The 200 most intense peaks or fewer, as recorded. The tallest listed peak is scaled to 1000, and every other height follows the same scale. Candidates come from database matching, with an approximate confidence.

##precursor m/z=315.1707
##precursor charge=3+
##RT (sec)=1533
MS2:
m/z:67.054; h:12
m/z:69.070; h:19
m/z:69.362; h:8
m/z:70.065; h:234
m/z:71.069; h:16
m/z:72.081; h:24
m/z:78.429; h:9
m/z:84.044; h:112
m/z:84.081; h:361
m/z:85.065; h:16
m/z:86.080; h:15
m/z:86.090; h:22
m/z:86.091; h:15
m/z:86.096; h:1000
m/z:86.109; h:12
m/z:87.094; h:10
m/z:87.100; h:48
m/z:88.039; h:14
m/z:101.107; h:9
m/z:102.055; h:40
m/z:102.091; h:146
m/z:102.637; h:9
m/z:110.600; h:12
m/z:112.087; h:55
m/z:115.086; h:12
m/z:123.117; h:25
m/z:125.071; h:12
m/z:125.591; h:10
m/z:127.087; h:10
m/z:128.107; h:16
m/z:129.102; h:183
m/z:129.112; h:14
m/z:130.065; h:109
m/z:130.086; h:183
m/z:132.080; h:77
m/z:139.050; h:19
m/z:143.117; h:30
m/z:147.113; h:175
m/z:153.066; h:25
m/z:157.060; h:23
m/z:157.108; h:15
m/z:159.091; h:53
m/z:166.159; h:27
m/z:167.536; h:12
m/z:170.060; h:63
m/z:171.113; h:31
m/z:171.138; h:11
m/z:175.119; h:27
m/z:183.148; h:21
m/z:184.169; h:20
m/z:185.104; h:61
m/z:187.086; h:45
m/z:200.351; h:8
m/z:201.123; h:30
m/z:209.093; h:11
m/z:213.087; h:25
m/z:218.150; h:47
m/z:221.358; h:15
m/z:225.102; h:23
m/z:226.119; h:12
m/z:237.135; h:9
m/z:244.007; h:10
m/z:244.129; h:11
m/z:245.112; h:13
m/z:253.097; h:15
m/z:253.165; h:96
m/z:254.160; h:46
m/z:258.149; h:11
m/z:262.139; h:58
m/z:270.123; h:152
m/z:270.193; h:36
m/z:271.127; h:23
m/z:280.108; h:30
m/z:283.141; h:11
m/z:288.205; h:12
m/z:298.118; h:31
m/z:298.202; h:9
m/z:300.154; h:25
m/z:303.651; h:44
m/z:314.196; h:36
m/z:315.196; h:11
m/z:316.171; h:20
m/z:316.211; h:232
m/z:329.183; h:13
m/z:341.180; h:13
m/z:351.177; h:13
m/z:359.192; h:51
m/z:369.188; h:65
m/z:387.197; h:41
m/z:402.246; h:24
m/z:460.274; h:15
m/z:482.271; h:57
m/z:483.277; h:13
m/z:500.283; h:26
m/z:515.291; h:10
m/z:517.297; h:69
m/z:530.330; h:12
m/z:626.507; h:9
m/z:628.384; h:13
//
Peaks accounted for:
m/z 70.065: imm. P
m/z 71.069: imm. P 13C
m/z 84.044: imm. E-H2O
m/z 84.081: imm. K-NH3
m/z 86.096: imm. L/I
m/z 87.100: imm. L/I 13C
m/z 88.039: imm. D
m/z 101.107: imm. K
m/z 102.055: a1
m/z 112.087: imm. R-NH3
m/z 129.102: y1-H2O
m/z 129.112: imm. R
m/z 130.086: y1-NH3
m/z 147.113: y1
m/z 159.091: imm. W
m/z 213.087: internal PD
m/z 244.129: y2-H2O
m/z 245.112: y2-NH3
m/z 254.160: internal RP
m/z 258.149: y4(2+)
m/z 262.139: y2
m/z 270.193: internal IR
m/z 298.118: b2-H2O
m/z 341.180: y3-H2O
m/z 359.192: y3
m/z 369.188: internal RPD
m/z 482.271: internal IRPD
m/z 483.277: internal IRPD 13C
m/z 515.291: y4
m/z 628.384: y5
Call: EWIRPDK
Probability: 0.99
Alternative assignments: n/a
Molecular formula: C43H66N12O12 | Theoretical neutral mass: 942.4923 Da | Matched intensity: 58% | Protein: Distal membrane-arm assembly complex protein 2 (DMAC2, Q9NW81) | Position in protein: 104-110 | Neutral mass: 942.490 Da | Order not shown by the fragments: E1-W2

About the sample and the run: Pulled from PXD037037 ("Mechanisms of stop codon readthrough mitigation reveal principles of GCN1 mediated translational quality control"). Species in the dataset: Caenorhabditis elegans and Homo sapiens. Digestion enzyme: trypsin. Peptides were fragmented with HCD and the spectra were recorded on Q Exactive HF.